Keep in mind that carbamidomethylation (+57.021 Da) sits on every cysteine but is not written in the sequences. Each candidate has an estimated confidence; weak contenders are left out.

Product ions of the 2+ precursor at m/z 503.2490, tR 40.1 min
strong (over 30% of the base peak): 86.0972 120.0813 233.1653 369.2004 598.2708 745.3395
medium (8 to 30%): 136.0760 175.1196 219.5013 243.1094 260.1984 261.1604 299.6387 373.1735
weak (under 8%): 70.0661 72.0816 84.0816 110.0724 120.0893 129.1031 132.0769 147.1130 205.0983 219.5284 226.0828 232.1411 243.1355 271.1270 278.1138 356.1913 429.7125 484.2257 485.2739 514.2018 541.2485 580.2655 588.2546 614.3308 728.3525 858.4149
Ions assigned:
mz,ion
86.0972,imm. L/I
110.0724,imm. H
120.0813,imm. F
175.1196,y1
205.0983,int(FG)
232.1411,y2
233.1653,a2
261.1604,b2
271.1270,y5^2
299.6387,y6^2
369.2004,y3
373.1735,y7^2
429.7125,y8^2
484.2257,y4
541.2485,y5
580.2655,y6-H2O
598.2708,y6
745.3395,y7
Candidate peptides:
1. FLFGGDHGR | very strong
Mods: none
Molecular formula: C46H64N14O12
Mass error: +0.6 ppm
Intensity explained: 77%
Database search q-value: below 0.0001
From protein: Ryanodine receptor (RyR, Q24498)
Location: 796-804
Organism: Drosophila melanogaster
Measured neutral mass: 1004.483 Da
Order taken from the database: none

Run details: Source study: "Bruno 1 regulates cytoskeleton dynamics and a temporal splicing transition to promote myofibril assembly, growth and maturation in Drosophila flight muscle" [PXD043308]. Organism(s): Drosophila melanogaster. Experimental condition: material: flight muscle. Digested with trypsin. Note that the data were acquired on Q Exactive HF with HCD fragmentation.